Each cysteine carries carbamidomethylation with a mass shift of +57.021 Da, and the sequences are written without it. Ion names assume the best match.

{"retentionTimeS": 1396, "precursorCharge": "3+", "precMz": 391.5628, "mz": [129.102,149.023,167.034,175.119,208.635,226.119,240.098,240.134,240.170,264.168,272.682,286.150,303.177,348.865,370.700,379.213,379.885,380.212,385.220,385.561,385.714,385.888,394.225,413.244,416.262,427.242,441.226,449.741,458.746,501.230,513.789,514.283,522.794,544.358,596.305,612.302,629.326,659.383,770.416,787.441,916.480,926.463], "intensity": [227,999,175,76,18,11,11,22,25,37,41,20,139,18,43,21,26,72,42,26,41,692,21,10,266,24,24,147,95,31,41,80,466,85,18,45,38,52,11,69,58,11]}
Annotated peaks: 175.119 -> y1 +R, 303.177 -> y2 +Q, 416.262 -> y3 +L, 208.635 -> y3++, 544.358 -> y4 +K, 272.682 -> y4++, 659.383 -> y5 +D, 787.441 -> y6 +Q, 394.225 -> y6++, 916.480 -> y7 +E, 458.746 -> y7++, 522.794 -> y8++ +K, 348.865 -> y8+++, 129.102 -> b2++ +KK, 629.326 -> b5 +EQD, 379.213 -> b6++ +K, 286.150 -> y2-NH3, 264.168 -> y4-NH3++, 770.416 -> y6-NH3, 385.220 -> y6-H2O++, 385.714 -> y6-NH3++, 449.741 -> y7-H2O++, 513.789 -> y8-H2O++, 514.283 -> y8-NH3++, 240.170 -> b2-NH3, 612.302 -> b5-NH3, 370.700 -> b6-NH3++, 427.242 -> b7-NH3++, 385.561 -> precursor-H2O+++, 385.888 -> precursor-NH3+++, 501.230 -> internal KEQD
Sequence: KKEQDKLQR, 0.99
Chemical formula: C49H89N17O16; Intensity explained: 68%; From protein: Coiled-coil domain-containing protein 43 (CCDC43, Q96MW1); Taxon: Homo sapiens; Residues the ladder does not order: none

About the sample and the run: The sample comes from Homo sapiens. Digest: trypsin. Tandem mass spectra were obtained by HCD.